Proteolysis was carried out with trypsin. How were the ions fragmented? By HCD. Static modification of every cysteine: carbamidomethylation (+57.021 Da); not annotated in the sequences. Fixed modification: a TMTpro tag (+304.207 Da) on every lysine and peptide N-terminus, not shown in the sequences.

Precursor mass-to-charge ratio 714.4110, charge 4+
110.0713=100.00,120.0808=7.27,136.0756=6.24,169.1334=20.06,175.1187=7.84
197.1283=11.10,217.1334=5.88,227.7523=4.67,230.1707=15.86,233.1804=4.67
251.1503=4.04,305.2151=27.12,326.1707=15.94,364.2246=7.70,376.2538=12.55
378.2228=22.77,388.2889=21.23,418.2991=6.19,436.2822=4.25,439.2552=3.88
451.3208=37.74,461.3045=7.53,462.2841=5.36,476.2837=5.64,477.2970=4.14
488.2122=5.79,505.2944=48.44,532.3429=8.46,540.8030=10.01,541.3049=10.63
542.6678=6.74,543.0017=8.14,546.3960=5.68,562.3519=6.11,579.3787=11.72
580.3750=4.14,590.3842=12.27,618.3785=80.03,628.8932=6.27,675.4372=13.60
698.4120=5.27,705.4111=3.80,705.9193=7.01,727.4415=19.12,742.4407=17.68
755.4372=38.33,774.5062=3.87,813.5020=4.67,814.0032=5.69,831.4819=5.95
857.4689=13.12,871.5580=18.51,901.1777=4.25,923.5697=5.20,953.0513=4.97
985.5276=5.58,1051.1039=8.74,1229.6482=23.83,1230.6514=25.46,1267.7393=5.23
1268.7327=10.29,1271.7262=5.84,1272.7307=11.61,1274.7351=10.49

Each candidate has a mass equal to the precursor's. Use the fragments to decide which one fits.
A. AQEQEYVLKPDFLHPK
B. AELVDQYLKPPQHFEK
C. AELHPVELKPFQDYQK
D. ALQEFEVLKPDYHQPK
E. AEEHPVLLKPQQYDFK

C, that is, AELHPVELKPFQDYQK.

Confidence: 99%
Ion assignments:
immonium H	110.07
immonium F	120.08
immonium Y	136.08
int. PV-CO	169.13
int. PV	197.13
int. LH	251.15
whole tag	305.22
int. PVE	326.17
b1	376.25
b4^2	378.22
int. PVEL	439.26
y1	451.32
b6^2	476.28
a2	477.30
int. PFQD	488.21
b2	505.29
b7^2	540.80
b7^2 iso1	541.30
b9^3	542.67
b9^3 iso1	543.00
int. LK	546.40
y2-NH3	562.35
y2	579.38
a3	590.38
b3	618.38
int. ELK	675.44
a4	727.44
y3	742.44
b4	755.44
int. VELK	774.51
b9^2	813.50
b9^2 iso1	814.00
y8^2	831.48
y4	857.47
int. PVELK	871.56
y5	985.53
y7	1229.65
y7 iso1	1230.65